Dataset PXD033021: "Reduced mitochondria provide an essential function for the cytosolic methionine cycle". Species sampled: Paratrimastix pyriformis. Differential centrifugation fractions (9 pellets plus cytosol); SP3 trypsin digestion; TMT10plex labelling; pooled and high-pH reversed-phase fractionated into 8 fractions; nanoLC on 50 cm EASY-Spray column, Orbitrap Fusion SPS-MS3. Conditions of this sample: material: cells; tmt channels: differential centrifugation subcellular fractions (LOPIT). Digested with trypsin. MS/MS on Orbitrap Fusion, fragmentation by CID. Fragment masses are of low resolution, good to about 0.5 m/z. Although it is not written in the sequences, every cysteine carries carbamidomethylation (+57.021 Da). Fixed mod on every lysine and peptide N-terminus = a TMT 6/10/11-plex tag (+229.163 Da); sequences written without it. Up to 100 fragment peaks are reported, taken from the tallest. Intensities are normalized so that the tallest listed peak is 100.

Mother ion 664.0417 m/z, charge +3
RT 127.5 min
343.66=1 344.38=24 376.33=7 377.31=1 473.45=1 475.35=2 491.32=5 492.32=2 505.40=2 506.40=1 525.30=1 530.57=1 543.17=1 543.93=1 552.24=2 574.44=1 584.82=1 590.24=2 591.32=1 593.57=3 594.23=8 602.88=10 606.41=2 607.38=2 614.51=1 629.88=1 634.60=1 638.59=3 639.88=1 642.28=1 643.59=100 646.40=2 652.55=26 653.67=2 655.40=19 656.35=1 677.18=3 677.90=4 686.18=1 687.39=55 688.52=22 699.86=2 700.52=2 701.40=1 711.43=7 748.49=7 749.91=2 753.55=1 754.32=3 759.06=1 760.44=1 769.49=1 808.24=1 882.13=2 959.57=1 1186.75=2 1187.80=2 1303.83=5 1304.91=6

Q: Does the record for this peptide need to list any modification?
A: Modifications to report: none.

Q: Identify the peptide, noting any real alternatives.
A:
1. LMVWNTETVPVDK (prob. 99%)

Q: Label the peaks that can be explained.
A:
344.38  y4²⁺
376.33  y1
377.31  y1 iso1
491.32  y2
590.24  y3
591.32  y3 iso1
602.88  b8²⁺
643.59  b9-H2O²⁺
652.55  b9²⁺
687.39  y4
688.52  y4 iso1
1303.83  b9

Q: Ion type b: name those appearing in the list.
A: b8 and b9.